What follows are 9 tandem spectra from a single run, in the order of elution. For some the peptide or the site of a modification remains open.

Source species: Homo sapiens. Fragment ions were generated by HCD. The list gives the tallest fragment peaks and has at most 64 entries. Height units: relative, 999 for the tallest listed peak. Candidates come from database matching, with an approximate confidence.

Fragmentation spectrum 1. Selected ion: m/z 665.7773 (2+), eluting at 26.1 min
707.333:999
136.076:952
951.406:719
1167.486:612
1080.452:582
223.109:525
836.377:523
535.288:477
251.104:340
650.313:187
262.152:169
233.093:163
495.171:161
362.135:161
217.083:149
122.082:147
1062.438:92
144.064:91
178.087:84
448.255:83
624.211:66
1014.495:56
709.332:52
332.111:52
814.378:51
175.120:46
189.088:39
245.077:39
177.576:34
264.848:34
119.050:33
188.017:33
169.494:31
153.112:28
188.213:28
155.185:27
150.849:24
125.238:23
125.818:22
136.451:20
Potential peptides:
1. YSEDEGDSSVSR, 99%
Labelled peaks:
ion	m/z
y7	707.333
Imm-Y	136.076
y9	951.406
y11	1167.486
y10	1080.452
a2	223.109
y8	836.377
y5	535.288
b2	251.104
y6	650.313
y2	262.152
b2-H2O	233.093
b4	495.171
b3-H2O	362.135
internal-SE	217.083
y10-H2O	1062.438
y4	448.255
b5	624.211
internal-SED	332.111
y1	175.120
internal-SE-CO	189.088
internal-ED	245.077

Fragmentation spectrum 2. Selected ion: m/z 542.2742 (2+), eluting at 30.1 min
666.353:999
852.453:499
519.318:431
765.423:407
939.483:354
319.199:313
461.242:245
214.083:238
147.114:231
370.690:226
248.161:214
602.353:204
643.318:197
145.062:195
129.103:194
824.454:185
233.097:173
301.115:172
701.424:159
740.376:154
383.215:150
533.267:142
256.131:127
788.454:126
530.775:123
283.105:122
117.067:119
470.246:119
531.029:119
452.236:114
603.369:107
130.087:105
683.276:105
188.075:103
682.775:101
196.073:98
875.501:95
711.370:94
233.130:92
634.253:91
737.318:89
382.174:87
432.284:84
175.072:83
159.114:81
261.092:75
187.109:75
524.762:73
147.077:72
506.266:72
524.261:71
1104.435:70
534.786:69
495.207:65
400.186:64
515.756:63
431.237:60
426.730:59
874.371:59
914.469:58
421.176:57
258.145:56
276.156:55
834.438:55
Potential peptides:
1. GSSSVM[+15.9949]SLATK, 99%
Labelled peaks:
ion	m/z
y6	666.353
y8	852.453
y5	519.318
y7	765.423
y9	939.483
y3	319.199
y9-H2O 2+	461.242
b3-H2O	214.083
y1	147.114
y2	248.161
y6-CH4SO	602.353
b2	145.062
y1-H2O	129.103
b4-H2O	301.115
y7-CH4SO	701.424
y7 2+	383.215
precursor-H2O 2+	533.267
y8-CH4SO	788.454
a2	117.067
y9 2+	470.246
y1-NH3	130.087
b7-H2O	634.253
y4	432.284
internal-SS	175.072
internal-SV-CO	159.114
internal-SV	187.109
internal-SS-CO	147.077
b5-H2O	400.186
y8 2+	426.730
internal-SSVM[+15.9949]	421.176
y8-H2O	834.438

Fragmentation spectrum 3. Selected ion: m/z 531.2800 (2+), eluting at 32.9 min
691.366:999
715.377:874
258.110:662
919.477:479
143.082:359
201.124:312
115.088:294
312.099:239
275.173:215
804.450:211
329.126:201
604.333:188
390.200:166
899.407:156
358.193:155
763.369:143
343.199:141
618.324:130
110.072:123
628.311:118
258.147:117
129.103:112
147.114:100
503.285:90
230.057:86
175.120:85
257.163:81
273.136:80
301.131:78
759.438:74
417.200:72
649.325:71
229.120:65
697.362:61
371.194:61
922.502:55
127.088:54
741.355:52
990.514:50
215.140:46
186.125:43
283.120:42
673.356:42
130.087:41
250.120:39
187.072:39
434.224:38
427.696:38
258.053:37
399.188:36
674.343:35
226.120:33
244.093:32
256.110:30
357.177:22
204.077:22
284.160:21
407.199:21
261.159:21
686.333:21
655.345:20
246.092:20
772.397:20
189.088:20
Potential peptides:
1. AADISTLDQK, 99%
Labelled peaks:
ion	m/z
y6	691.366
b3	258.110
y8	919.477
b2	143.082
internal-IS	201.124
a2	115.088
y2	275.173
y7	804.450
y5	604.333
y3	390.200
a4	343.199
y2-NH3	258.147
y1-H2O	129.103
y1	147.114
y4	503.285
y2-H2O	257.163
internal-DIST	417.200
internal-DI	229.120
b4	371.194
y9	990.514
internal-TL	215.140
y6-H2O	673.356
y1-NH3	130.087
internal-AD	187.072
y6-NH3	674.343
internal-DQ	244.093
internal-LDQ	357.177
internal-ST	189.088

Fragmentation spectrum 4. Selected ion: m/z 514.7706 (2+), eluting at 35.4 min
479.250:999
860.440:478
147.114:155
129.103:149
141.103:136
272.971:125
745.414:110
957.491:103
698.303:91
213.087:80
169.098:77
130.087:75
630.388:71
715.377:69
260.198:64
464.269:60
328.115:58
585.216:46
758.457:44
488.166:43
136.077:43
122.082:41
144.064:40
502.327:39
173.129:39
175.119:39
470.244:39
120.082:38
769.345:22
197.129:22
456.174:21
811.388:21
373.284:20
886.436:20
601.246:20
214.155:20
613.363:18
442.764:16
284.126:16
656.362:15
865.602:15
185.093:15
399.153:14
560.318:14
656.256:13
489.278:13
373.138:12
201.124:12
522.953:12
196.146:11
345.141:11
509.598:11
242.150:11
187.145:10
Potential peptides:
1. APDDQELLK, 99%
Labelled peaks:
ion	m/z
y8 2+	479.250
y7	860.440
y1	147.114
y1-H2O	129.103
a2	141.103
y6	745.414
y8	957.491
internal-PDDQEL	698.303
internal-PD	213.087
b2	169.098
y1-NH3	130.087
y5	630.388
y2	260.198
internal-PDD	328.115
internal-PDDQE	585.216
internal-DDQE	488.166
y4	502.327
y8-H2O 2+	470.244
b7	769.345
internal-PDDQ	456.174
y3	373.284
y5-NH3	613.363
b3	284.126
internal-PD-CO	185.093
b4	399.153
b6	656.256
internal-DQE	373.138

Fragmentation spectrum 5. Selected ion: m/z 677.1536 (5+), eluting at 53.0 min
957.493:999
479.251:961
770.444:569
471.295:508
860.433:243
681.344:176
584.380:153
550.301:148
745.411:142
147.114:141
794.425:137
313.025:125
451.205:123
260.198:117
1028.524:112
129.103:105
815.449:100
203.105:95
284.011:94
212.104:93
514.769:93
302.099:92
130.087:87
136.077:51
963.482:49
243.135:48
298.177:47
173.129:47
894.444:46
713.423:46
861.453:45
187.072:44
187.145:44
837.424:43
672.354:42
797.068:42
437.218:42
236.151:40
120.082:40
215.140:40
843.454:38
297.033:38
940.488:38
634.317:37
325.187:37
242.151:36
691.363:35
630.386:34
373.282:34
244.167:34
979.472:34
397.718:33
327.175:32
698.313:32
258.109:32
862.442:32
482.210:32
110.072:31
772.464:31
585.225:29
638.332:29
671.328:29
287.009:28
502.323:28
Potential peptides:
1. VPTEVKIQEMTKLGHELM[+15.9949]LC[+57.0215]APDDQELLK, 55%
2. VPTEVKIQEM[+15.9949]TKLGHELMLC[+57.0215]APDDQELLK, 35%
The peaks do not settle the modification site.
Labelled peaks, assuming the first:
ion	m/z
y8	957.493
y8 2+	479.251
y7	860.433
y6	745.411
y1	147.114
y2	260.198
y9	1028.524
y1-H2O	129.103
y9 2+	514.769
y1-NH3	130.087
internal-EL	243.135
b3	298.177
y3 2+	187.145
internal-LGHE	437.218
internal-EL-CO	215.140
internal-IQ	242.151
y5	630.386
y3	373.282
internal-QE	258.109
Imm-H	110.072
y4	502.323

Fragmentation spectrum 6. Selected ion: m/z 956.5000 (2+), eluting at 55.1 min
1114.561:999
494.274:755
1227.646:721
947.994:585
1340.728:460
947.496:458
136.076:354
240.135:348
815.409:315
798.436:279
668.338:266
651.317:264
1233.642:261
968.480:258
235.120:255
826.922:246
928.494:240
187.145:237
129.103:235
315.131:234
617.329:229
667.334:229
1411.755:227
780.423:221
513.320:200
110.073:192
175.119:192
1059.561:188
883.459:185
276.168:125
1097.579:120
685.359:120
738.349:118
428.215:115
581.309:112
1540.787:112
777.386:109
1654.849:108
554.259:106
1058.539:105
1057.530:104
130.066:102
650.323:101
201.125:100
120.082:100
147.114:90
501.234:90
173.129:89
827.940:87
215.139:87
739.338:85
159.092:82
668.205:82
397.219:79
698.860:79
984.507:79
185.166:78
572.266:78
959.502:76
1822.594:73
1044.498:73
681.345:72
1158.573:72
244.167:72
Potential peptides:
1. EKNEALLGELFSSPHLQ, 99%
Labelled peaks:
ion	m/z
y10	1114.561
y4	494.274
y11	1227.646
precursor-NH3 2+	947.994
y12	1340.728
precursor-H2O 2+	947.496
b2-H2O	240.135
y7	815.409
b7	798.436
y6	668.338
y6-NH3	651.317
internal-PH	235.120
b15 2+	826.922
y8	928.494
internal-NEA	315.131
b6-H2O	667.334
y13	1411.755
b7-H2O	780.423
Imm-H	110.073
b16 2+	883.459
b10	1097.579
b6	685.359
internal-NEAL	428.215
y5	581.309
y14	1540.787
y15	1654.849
b5-H2O	554.259
y9 M+1	1058.539
y9	1057.530
y6-H2O	650.323
Imm-F	120.082
b4	501.234
y15 2+	827.940
y3	397.219
b9	984.507
b5	572.266

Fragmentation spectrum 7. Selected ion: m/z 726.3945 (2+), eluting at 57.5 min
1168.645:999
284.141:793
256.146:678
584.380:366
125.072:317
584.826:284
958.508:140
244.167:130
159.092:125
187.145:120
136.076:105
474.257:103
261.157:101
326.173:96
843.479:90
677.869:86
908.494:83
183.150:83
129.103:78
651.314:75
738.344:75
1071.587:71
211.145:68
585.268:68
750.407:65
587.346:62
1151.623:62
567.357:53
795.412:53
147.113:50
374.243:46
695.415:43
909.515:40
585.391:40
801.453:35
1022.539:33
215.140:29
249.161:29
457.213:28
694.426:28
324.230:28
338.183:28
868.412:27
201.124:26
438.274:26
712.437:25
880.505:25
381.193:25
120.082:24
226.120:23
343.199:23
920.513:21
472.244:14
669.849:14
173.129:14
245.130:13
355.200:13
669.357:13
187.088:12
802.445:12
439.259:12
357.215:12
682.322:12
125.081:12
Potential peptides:
1. PWPLDMQPLLNK, 99%
Labelled peaks:
ion	m/z
y10	1168.645
b2	284.141
a2	256.146
y5	584.380
y10 2+	584.826
y8	958.508
Imm-W	159.092
y2	261.157
internal-PLD	326.173
y7	843.479
y11 2+	677.869
internal-PL-CO	183.150
y1-H2O	129.103
y9	1071.587
internal-PL	211.145
y10-NH3	1151.623
y5-NH3	567.357
y1	147.113
y3	374.243
y6-NH3	695.415
internal-PLDM	457.213
internal-PLL	324.230
b7	868.412
internal-PLLN	438.274
y6	712.437
b3	381.193
internal-QP	226.120
y11-NH3 2+	669.357
y3-NH3	357.215
internal-PLDMQP	682.322

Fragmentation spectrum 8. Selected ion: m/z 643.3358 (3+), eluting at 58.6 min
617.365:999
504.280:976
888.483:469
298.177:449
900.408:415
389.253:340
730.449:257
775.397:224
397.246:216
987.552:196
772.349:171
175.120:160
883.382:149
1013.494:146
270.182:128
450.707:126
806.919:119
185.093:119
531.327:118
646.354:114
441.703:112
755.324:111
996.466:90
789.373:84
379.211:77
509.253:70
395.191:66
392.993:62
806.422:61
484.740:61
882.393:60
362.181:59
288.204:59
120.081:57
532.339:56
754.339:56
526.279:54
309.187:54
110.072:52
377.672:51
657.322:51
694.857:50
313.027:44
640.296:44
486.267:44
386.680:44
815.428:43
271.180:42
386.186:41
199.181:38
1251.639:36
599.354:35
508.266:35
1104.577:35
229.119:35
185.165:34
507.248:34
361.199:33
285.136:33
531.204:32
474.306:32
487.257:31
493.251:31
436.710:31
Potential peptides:
1. [+42.0106]-QKQLHFMDQLLDTIR, 90%
Labelled peaks:
ion	m/z
y5	617.365
y4	504.280
y3	389.253
y6	730.449
y1	175.120
y13-NH3 2+	806.919
internal-QLH	379.211
y2	288.204
Imm-F	120.081
internal-QLHF	526.279
y5 2+	309.187
Imm-H	110.072
y11 2+	694.857
y4-H2O	486.267
y13 2+	815.428
a2	271.180
y10	1251.639
y5-H2O	599.354
y9	1104.577
internal-LD	229.119
internal-HF	285.136
internal-HFMD	531.204
y4-NH3	487.257

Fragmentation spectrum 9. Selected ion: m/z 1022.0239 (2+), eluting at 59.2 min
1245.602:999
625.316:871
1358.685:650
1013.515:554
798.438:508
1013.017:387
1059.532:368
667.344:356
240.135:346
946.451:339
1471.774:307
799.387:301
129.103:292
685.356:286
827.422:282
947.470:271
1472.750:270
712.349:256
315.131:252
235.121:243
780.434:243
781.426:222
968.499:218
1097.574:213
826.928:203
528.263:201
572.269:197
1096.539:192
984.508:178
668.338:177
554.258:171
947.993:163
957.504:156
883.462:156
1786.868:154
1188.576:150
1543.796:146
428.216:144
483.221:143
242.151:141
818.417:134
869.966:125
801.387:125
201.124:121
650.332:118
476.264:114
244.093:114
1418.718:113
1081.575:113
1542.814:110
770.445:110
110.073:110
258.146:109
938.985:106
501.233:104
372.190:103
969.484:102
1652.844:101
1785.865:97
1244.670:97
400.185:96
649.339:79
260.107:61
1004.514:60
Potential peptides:
1. EKNEALLGELFSSPHLQM, 99%
Labelled peaks:
ion	m/z
y11	1245.602
y5	625.316
y12	1358.685
precursor-NH3 2+	1013.515
b7	798.438
precursor-H2O 2+	1013.017
y9	1059.532
b6-H2O	667.344
b2-H2O	240.135
y8	946.451
y13	1471.774
y7	799.387
b6	685.356
y15-H2O 2+	827.422
y6	712.349
internal-NEA	315.131
internal-PH	235.121
b7-H2O	780.434
b7-NH3	781.426
b10	1097.574
b15 2+	826.928
y4	528.263
b5	572.269
b9	984.508
b6-NH3	668.338
b5-H2O	554.258
y17 2+	957.504
b16 2+	883.462
y16 M+1	1786.868
y10	1188.576
internal-NEAL	428.216
b4-H2O	483.221
internal-LQ	242.151
b15-NH3 2+	818.417
internal-PHLQ	476.264
internal-NE	244.093
b13	1418.718
y14	1542.814
a7	770.445
Imm-H	110.073
b2	258.146
b17-NH3 2+	938.985
b4	501.233
b3	372.190
b15	1652.844
y16	1785.865
b11	1244.670
y2-H2O	260.107